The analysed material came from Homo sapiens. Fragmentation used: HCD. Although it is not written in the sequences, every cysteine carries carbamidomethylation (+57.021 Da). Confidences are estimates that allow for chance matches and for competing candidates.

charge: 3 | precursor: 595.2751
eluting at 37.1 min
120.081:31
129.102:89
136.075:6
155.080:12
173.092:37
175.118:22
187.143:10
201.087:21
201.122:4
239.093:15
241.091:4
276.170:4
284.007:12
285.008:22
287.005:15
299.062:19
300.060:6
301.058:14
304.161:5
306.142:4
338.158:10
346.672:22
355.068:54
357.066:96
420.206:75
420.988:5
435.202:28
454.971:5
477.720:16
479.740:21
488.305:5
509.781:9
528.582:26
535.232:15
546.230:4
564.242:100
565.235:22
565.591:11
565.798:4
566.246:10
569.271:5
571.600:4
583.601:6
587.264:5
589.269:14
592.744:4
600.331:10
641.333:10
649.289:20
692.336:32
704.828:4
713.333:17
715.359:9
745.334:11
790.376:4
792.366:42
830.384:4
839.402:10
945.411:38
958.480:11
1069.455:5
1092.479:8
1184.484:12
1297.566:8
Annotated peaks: 564.242 -> y(4) | 420.206 -> y(6)++ | 792.366 -> y(13)++ | 945.411 -> b(9) | 173.092 -> a(2) | 692.336 -> y(5) | 120.081 -> imm F | 435.202 -> y(3) | 528.582 -> y(13)+++ | 346.672 -> y(5)++ | 175.118 -> y(1) | 201.087 -> b(2) | 649.289 -> y(10)++ | 713.333 -> y(11)++ | 477.720 -> y(7)++ | 535.232 -> y(8)++ | 589.269 -> p-H2O+++ | 1184.484 -> y(9) | 600.331 -> b(6) | 839.402 -> y(6) | 338.158 -> y(5)-NH3++ | 715.359 -> b(7) | 1092.479 -> b(10) | 1297.566 -> y(10) | 304.161 -> y(2) | 1069.455 -> y(8) | 830.384 -> b(8) | 276.170 -> internal FK | 546.230 -> y(4)-H2O | 592.744 -> y(9)++ | 571.600 -> y(14)+++ | 704.828 -> y(11)-NH3++
Rank 1: AEGTKLDDDFKEMER
Certainty: firm
Modifications: none; Theoretical neutral mass: 1782.8094 Da; Mass error: -3.3 ppm; Intensity explained: 56%; Order not fixed by the main ion series: G3-T4